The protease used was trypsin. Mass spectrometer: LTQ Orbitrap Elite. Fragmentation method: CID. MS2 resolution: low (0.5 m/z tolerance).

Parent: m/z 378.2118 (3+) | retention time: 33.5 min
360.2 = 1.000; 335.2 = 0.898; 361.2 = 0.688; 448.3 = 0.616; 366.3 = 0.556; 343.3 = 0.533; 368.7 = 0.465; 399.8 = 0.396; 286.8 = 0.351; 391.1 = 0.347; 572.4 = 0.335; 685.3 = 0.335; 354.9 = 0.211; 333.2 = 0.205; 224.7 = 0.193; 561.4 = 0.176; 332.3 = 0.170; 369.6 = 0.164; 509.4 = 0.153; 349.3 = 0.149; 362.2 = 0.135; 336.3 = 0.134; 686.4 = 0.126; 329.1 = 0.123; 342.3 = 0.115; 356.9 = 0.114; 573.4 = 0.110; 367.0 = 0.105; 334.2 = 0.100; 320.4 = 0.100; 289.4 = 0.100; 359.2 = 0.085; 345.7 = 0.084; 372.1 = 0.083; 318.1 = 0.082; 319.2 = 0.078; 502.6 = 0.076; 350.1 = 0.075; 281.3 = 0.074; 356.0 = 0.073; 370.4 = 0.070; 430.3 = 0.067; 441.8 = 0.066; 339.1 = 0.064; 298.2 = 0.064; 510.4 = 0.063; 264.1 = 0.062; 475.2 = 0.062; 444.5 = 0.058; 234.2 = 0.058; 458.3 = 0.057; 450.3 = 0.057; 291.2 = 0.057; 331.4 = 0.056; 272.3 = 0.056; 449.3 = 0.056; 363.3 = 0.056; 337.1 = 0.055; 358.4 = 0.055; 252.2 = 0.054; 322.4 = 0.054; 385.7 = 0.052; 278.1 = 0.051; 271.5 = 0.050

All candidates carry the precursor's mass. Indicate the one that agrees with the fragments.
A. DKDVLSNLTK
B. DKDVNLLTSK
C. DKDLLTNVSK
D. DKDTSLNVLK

Chosen: B (DKDVNLLTSK).

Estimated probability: 99%
Peak assignments: 224.7 -> y4^2, 234.2 -> y2, 281.3 -> y5^2, 286.8 -> b5^2, 335.2 -> y3, 343.3 -> b6^2, 359.2 -> b3, 399.8 -> b7^2, 448.3 -> y4, 449.3 -> y4 13C, 450.3 -> b8^2, 458.3 -> b4, 509.4 -> y9^2, 561.4 -> y5, 572.4 -> b5, 573.4 -> b5 13C, 685.3 -> b6, 686.4 -> b6 13C